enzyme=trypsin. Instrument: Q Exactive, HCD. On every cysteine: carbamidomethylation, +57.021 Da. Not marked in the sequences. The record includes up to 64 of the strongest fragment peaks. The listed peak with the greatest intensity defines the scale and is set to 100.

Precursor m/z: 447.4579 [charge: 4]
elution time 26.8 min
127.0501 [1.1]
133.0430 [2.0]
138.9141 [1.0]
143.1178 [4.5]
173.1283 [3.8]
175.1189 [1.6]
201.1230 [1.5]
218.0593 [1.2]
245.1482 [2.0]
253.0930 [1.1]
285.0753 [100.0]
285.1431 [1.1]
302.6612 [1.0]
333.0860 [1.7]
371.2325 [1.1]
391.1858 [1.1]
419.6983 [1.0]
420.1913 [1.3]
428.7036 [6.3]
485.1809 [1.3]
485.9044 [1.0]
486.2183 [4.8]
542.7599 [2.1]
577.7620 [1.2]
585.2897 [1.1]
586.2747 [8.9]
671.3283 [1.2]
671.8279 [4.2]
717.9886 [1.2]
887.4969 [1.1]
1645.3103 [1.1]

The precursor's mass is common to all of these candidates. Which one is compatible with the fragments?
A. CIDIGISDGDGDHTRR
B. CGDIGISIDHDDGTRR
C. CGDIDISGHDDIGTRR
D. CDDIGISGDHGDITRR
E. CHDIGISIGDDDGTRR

Answer B: CGDIGISIDHDDGTRR.

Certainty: 0.99
Annotated peaks: 133.0430 [a1]; 175.1189 [y1]; 218.0593 [b2]; 245.1482 [y4++]; 302.6612 [y5++]; 333.0860 [b3]; 391.1858 [y10+++]; 419.6983 [y7-H2O++]; 420.1913 [y7-NH3++]; 428.7036 [y7++]; 485.1809 [b5-H2O]; 486.2183 [y8++]; 542.7599 [y9++]; 577.7620 [y10-NH3++]; 586.2747 [y10++]; 671.3283 [y12++]